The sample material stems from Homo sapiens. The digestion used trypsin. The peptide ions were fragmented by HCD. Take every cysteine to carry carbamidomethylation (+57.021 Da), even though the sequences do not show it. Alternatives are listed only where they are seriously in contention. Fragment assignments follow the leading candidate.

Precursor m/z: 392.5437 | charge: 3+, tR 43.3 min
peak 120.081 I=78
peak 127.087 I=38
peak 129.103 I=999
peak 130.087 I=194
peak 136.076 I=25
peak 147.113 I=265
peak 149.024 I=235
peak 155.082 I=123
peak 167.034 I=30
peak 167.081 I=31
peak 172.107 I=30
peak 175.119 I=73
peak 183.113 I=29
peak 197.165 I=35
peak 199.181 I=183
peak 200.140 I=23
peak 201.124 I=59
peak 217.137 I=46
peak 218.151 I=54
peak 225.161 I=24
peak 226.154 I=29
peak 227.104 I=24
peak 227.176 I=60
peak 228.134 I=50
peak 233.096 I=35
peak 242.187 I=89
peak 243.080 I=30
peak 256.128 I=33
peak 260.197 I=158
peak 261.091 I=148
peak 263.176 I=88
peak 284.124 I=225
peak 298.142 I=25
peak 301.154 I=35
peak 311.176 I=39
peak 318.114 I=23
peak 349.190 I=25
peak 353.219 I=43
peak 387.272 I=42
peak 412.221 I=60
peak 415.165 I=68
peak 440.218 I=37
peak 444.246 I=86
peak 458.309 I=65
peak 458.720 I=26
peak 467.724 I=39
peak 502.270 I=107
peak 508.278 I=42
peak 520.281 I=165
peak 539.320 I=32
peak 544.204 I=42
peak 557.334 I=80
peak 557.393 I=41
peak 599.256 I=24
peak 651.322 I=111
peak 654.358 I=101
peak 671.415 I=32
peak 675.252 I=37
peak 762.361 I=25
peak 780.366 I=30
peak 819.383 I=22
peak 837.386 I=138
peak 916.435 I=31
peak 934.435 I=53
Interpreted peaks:
- y1+, 147.113
- y2+, 260.197
- y4+, 520.281
- y5+, 651.322
- y6+, 780.366
- y7+, 837.386
- y8+, 934.435
- y8++, 467.724
- b2+, 242.187
- b8+, 916.435
- b8++, 458.720
- y1-H2O+, 129.103
- y1-NH3+, 130.087
- y4-H2O+, 502.270
- y6-H2O+, 762.361
- y7-H2O+, 819.383
- b2-NH3+, 225.161
- b5-NH3+, 508.278
- internal PGQ[+0.9840], 284.124
- internal GQ[+0.9840]M, 318.114
- internal KPGQ[+0.9840], 412.221
- internal PGQ[+0.9840]M, 415.165
- internal PGQ[+0.9840]ME, 544.204
- internal PGQ[+0.9840]MEM, 675.252
Potential peptides:
1. LKPGQ[+0.9840]MEMLK (prob. 99%)
Mods: deamidation on Q5
Chemical formula: C51H90N12O15S2
Error: +0.2 ppm
Matched intensity: 56%
Bonds covered: 7 of 9
Measured neutral mass: 1174.609 Da
Residues whose order the peaks leave open: L1-K2, E7-M8